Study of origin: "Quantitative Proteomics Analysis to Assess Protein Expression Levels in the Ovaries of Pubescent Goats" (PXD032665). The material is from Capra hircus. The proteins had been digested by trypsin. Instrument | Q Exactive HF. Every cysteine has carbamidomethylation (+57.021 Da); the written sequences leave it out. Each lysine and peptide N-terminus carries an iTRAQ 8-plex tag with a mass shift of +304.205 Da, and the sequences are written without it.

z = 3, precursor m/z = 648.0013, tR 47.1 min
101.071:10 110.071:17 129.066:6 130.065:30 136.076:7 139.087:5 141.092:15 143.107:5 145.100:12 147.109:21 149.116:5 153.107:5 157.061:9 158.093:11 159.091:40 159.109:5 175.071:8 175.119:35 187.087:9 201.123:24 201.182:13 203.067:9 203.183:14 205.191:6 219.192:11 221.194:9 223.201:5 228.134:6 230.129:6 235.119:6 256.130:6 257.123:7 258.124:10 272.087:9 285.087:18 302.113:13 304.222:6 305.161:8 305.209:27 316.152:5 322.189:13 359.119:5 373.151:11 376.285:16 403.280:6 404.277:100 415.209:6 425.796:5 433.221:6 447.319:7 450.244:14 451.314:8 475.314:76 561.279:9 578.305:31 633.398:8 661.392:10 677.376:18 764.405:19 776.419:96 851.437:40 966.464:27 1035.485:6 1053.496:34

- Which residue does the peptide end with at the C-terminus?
  Residue: arginine (R).

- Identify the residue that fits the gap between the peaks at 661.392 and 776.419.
  A residue mass of 115.027, that of aspartate (D), matches the observed gap of 115.027.

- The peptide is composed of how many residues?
  Length: 14 residues.

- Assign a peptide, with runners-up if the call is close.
  VAWDISDSSVQQFR 99%

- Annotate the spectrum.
  101.071 is imm Q, 157.061 is internal SS-H2O, 158.093 is y_1-NH3, 159.091 is imm W, 175.071 is internal SS, 175.119 is y_1, 201.123 is internal IS, 203.067 is internal SD, 228.134 is internal VQ, 230.129 is internal AW-CO, 257.123 is internal QQ, 258.124 is internal AW, 302.113 is internal WD, 305.161 is y_2-NH3, 316.152 is internal DIS, 322.189 is y_2, 373.151 is internal AWD, 376.285 is a_1, 404.277 is b_1, 433.221 is y_3-NH3, 447.319 is a_2, 450.244 is y_3, 475.314 is b_2, 561.279 is y_4-NH3, 578.305 is y_4, 633.398 is a_3, 661.392 is b_3, 677.376 is y_5, 764.405 is y_6, 776.419 is b_4, 851.437 is y_7, 966.464 is y_8, 1035.485 is y_9-H2O, 1053.496 is y_9

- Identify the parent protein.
  Collagen alpha-1(XIV) chain (COL14A1, A0A452FPV4), residues 754 to 767.

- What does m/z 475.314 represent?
  The peak at m/z 475.314 is assigned to b_2, which represents the first 2 residues (VA), charge 1+.

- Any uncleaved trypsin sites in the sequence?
  No, none.

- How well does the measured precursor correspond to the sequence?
  With a calculated m/z of 648.0039, the error comes to -4.0 ppm.